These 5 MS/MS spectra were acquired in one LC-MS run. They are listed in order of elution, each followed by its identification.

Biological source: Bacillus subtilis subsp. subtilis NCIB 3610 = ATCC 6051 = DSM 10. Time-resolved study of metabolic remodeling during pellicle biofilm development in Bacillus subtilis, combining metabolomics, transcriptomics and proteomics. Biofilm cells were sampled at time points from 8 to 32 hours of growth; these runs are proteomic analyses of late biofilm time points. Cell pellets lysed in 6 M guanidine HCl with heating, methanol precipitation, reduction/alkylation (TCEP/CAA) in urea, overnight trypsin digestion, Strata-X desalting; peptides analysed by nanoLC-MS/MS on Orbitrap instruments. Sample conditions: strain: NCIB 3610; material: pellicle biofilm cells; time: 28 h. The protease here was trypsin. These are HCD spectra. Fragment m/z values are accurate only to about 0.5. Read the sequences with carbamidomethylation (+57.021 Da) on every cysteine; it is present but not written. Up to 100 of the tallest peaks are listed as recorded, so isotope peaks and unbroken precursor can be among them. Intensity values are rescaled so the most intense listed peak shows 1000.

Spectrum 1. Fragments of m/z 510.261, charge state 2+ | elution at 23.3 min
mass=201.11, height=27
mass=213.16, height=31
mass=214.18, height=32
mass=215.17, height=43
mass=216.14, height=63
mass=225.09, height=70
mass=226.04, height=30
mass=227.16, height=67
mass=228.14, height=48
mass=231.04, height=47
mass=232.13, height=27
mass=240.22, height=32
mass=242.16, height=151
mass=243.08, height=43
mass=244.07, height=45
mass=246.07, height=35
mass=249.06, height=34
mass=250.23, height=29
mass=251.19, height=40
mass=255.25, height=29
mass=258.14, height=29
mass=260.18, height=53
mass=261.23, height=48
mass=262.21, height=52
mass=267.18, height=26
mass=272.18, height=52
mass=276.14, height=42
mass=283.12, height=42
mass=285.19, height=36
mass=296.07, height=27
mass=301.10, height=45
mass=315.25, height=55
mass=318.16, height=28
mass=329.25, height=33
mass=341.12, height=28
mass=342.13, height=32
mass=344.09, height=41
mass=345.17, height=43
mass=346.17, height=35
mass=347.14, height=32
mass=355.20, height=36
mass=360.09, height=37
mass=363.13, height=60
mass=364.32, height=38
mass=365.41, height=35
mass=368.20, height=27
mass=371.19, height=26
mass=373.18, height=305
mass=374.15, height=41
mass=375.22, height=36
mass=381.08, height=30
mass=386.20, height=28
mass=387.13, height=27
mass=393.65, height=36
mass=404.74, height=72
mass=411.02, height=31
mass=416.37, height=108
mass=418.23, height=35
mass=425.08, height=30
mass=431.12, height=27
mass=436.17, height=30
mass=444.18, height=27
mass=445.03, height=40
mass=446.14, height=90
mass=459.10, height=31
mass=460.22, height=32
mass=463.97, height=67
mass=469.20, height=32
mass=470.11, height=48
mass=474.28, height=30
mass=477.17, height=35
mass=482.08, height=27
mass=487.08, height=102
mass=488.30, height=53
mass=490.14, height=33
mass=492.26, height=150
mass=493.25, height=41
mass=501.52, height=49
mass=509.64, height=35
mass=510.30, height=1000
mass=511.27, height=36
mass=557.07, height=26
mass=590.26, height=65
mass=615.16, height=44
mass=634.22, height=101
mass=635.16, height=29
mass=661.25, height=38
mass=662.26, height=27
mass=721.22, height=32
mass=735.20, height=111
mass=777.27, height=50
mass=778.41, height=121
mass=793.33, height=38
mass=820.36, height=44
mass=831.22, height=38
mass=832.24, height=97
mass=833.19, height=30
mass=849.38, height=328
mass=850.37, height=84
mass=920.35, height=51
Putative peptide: AVNTFNPEK
Match confidence: 0.99
Modifications: none
Chemical formula: C45H70N12O15
Theoretical neutral mass: 1018.5084 Da
Explained intensity: 20%
Bond coverage: 6 of 8
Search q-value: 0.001
Residues whose order the peaks leave open: A1-V2, E8-K9
Ion assignments:
276.14 y2
373.18 y3
487.08 y4
634.22 y5
735.20 y6
849.38 y7
285.19 b3
386.20 b4
374.15 y3 13C
635.16 y5 13C
850.37 y7 13C

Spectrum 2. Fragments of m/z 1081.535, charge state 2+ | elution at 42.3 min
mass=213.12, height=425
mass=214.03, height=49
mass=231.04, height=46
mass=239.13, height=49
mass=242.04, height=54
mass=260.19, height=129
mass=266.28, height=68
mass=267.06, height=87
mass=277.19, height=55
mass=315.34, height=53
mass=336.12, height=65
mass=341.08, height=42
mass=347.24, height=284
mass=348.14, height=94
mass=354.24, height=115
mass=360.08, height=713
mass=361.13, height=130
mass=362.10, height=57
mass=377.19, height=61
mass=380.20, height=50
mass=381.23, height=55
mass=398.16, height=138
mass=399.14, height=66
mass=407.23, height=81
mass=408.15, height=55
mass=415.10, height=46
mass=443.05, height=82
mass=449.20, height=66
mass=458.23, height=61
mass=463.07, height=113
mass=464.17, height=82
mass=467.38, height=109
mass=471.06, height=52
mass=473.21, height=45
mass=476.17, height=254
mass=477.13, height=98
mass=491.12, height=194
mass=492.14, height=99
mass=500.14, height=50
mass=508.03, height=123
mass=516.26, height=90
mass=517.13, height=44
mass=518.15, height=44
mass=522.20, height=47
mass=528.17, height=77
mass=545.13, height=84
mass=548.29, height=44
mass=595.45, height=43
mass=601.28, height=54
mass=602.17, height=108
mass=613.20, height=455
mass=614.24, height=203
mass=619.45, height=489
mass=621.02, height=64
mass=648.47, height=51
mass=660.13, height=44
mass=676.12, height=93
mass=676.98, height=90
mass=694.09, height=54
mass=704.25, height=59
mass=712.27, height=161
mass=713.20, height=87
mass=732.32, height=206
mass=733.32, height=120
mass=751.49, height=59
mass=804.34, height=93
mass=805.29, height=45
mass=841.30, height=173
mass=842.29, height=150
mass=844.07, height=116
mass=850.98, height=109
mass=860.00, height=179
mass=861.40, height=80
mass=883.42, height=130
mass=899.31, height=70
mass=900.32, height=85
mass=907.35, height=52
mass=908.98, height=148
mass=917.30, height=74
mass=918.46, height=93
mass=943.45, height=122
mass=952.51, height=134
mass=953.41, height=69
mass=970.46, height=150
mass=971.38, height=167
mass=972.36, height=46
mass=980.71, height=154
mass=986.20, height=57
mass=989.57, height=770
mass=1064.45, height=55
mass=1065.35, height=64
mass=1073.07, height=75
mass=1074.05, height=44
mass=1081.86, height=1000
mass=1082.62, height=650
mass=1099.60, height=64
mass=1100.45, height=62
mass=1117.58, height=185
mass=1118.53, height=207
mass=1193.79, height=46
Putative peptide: GKPDFMQIQFEEVHESIK
Match confidence: 0.99
Modifications: none
Chemical formula: C97H148N24O30S
Theoretical neutral mass: 2161.0514 Da
Explained intensity: 24%
Bond coverage: 13 of 17
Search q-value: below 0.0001
Residues whose order the peaks leave open: G1-D4, I17-K18
Ion assignments:
260.19 y2
347.24 y3
476.17 y4
613.20 y5
712.27 y6
841.30 y7
970.46 y8
1117.58 y9
398.16 b4
545.13 b5
676.12 b6
804.34 b7
917.30 b8
242.04 y2-18
458.23 y4-18
380.20 b4-18
381.23 b4-17
528.17 b5-17
899.31 b8-18
900.32 b8-17
477.13 y4 13C
614.24 y5 13C
713.20 y6 13C
805.29 b7 13C

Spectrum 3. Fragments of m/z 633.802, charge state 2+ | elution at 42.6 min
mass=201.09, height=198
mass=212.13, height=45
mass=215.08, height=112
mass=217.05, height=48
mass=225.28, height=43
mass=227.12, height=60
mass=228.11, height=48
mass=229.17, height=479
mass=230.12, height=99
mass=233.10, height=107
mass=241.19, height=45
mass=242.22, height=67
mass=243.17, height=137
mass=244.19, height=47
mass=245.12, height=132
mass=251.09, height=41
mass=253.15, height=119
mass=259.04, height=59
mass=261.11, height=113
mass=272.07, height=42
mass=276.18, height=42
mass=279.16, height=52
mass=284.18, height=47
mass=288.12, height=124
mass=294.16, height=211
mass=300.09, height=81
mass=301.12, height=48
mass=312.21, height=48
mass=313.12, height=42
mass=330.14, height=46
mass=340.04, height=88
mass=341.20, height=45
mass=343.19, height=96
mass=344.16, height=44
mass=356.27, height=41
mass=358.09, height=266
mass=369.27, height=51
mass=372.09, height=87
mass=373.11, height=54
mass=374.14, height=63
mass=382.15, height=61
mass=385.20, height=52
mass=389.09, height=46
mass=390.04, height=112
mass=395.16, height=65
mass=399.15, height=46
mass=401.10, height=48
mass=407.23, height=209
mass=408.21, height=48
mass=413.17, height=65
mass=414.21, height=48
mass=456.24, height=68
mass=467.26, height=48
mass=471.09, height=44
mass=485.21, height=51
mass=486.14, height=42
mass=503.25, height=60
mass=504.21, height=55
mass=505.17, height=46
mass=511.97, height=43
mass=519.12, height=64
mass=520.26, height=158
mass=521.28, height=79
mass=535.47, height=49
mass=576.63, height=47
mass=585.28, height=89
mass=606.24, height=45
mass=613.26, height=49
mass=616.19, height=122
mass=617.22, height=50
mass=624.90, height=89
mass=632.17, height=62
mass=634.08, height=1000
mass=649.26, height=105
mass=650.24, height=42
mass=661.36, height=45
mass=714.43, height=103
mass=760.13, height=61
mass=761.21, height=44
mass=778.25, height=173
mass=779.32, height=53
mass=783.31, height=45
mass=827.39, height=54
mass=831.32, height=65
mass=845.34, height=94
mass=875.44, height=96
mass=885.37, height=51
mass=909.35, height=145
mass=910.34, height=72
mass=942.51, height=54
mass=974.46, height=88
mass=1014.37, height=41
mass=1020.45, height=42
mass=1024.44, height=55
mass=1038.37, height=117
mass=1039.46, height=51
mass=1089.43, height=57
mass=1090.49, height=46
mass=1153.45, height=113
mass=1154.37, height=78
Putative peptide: LDEMEELLM[+15.9949]K
Match confidence: 0.99
Modifications: oxidation on M9
Chemical formula: C53H91N11O20S2
Theoretical neutral mass: 1265.5883 Da
Explained intensity: 33%
Bond coverage: 8 of 9
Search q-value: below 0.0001
Residues whose order the peaks leave open: M9-K10
Ion assignments:
294.16 y2
407.23 y3
520.26 y4
649.26 y5
778.25 y6
909.35 y7
1038.37 y8
1153.45 y9
229.17 b2
358.09 b3
503.25 y4-17
1020.45 y8-18
340.04 b3-18
471.09 b4-18
201.09 a2
330.14 a3
624.90 prec-18^2
408.21 y3 13C
650.24 y5 13C
779.32 y6 13C
910.34 y7 13C
1039.46 y8 13C
1154.37 y9 13C

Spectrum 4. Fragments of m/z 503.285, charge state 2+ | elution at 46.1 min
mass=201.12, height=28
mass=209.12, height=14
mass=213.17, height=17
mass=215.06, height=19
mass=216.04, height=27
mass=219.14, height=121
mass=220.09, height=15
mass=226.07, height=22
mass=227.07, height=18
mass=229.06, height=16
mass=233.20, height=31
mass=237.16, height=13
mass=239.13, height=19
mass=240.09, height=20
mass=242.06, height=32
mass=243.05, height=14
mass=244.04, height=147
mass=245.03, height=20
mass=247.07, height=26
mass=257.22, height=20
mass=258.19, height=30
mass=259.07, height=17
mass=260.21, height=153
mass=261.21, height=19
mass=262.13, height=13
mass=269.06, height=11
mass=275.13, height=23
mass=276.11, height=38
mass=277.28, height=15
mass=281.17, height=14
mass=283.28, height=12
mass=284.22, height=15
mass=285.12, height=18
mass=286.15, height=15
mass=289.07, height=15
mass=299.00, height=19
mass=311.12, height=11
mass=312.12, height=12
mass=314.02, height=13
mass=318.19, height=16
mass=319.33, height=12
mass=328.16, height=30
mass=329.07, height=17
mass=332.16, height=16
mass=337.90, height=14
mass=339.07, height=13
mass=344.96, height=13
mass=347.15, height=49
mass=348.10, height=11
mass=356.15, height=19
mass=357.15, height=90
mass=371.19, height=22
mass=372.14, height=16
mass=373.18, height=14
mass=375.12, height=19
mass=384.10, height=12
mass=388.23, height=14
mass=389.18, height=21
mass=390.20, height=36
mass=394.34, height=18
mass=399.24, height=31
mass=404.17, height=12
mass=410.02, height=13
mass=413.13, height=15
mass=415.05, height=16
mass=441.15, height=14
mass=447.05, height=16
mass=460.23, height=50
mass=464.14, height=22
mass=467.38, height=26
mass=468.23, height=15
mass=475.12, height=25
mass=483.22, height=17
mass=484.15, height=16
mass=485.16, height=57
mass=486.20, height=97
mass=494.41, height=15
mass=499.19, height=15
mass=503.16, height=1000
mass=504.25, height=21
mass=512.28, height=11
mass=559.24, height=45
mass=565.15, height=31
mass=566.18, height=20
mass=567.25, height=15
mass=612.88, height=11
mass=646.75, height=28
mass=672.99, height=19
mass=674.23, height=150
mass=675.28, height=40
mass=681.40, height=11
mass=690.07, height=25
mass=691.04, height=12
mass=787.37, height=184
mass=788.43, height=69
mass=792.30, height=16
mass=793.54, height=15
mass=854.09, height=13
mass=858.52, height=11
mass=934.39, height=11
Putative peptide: AFLDVLAEK
Match confidence: 0.99
Modifications: none
Chemical formula: C47H76N10O14
Theoretical neutral mass: 1004.5542 Da
Explained intensity: 22%
Bond coverage: 7 of 8
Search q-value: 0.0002
Residues whose order the peaks leave open: E8-K9
Ion assignments:
276.11 y2
347.15 y3
460.23 y4
559.24 y5
674.23 y6
787.37 y7
394.34 y7^2
934.39 y8
219.14 b2
332.16 b3
201.12 b2-18
494.41 prec-18^2
675.28 y6 13C
788.43 y7 13C

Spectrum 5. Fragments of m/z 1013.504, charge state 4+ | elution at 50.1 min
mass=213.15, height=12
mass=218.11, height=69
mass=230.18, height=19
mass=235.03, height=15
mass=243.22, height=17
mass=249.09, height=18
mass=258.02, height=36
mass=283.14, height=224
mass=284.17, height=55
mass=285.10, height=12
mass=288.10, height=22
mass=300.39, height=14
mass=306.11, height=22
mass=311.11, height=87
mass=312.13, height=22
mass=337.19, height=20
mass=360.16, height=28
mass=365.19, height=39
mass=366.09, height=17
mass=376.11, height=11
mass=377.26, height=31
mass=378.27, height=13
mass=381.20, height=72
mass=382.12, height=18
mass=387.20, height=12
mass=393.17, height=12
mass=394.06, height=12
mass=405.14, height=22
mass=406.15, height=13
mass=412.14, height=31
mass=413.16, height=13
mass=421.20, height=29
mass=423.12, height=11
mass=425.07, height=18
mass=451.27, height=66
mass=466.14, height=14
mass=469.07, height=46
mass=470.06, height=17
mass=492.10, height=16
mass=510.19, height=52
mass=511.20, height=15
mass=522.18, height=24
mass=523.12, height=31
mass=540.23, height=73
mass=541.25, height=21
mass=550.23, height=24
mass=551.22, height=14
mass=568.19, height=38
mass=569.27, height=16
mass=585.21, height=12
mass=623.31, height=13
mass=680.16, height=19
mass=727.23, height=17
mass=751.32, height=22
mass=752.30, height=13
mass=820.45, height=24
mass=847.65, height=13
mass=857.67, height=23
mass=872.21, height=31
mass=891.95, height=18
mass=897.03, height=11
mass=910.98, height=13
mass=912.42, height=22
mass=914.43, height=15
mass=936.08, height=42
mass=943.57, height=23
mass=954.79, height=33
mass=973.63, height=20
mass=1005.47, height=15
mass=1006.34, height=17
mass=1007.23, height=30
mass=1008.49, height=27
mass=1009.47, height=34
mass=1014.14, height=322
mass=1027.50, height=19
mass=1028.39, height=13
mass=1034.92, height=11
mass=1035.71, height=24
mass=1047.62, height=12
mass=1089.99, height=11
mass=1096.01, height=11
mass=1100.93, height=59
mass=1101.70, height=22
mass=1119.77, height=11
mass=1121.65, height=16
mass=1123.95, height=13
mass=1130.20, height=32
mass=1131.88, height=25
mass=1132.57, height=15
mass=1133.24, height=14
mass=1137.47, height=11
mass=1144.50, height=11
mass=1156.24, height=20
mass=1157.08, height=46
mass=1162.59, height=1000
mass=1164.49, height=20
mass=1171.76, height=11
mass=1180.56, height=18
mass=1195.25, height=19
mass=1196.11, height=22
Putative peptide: YFTGVPSPVKRPEDTDMVIFRENTEDIYAGIEYAK
Match confidence: 0.90
Modifications: none
Chemical formula: C183H276N44O58S
Theoretical neutral mass: 4049.9721 Da
Explained intensity: 20%
Bond coverage: 7 of 34
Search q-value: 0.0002
Residues whose order the peaks leave open: Y1-F2, G4-V5, P6-Y28, A29-I31, A34-K35
Ion assignments:
218.11 y2
381.20 y3
510.19 y4
751.32 y7
311.11 b2
412.14 b3
568.19 b5
1009.47 y9-18
550.23 b5-18
283.14 a2
540.23 a5
382.12 y3 13C
511.20 y4 13C
569.27 b5 13C